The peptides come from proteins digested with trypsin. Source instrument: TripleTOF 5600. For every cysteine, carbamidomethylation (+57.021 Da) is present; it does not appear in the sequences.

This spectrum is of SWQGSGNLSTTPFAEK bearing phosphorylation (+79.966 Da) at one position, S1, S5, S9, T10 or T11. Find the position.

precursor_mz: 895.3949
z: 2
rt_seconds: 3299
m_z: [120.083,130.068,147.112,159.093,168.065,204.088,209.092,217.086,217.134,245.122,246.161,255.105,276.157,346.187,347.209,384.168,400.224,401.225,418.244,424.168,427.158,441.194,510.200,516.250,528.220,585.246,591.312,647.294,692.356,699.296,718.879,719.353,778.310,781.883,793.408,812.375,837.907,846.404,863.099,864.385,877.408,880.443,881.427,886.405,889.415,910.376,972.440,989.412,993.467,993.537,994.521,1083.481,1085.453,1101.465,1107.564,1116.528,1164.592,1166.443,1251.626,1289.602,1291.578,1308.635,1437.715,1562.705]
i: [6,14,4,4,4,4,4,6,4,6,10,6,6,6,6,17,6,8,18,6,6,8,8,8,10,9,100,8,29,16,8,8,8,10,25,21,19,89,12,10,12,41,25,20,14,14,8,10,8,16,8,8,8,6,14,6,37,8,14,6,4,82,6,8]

The modification must be on S1, not on S5, to fit y12 at 1251.626 and y13 at 1308.635. The evidence from y8 at 880.443, y11 at 1164.592 and y13 at 1308.635 fits S1 and not S9. The assignment to S1 agrees with y8 at 880.443, y11 at 1164.592 and y13 at 1308.635, while the assignment to T10 does not. The modification is assigned to S1: S(+79.97)WQGSGNLSTTPFAEK.

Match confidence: firm, 99%
Interpreted peaks:
| m/z | ion |
|---|---|
| 591.31 | y5 |
| 846.40 | prec-H3PO4++ |
| 1308.64 | y13 |
| 880.44 | y8 |
| 1164.59 | y11 |
| 692.36 | y6 |
| 793.41 | y7 |
| 812.38 | b8-H3PO4 |
| 384.17 | b3-H3PO4 |
| 993.54 | y9 |
| 699.30 | b7-H3PO4 |
| 1107.56 | y10 |
| 1251.63 | y12 |
| 528.22 | b5-H3PO4 |
| 585.25 | b6-H3PO4 |
| 441.19 | b4-H3PO4 |
| 120.08 | imm F |
| 276.16 | y2 |
| 147.11 | y1 |
| 159.09 | imm W |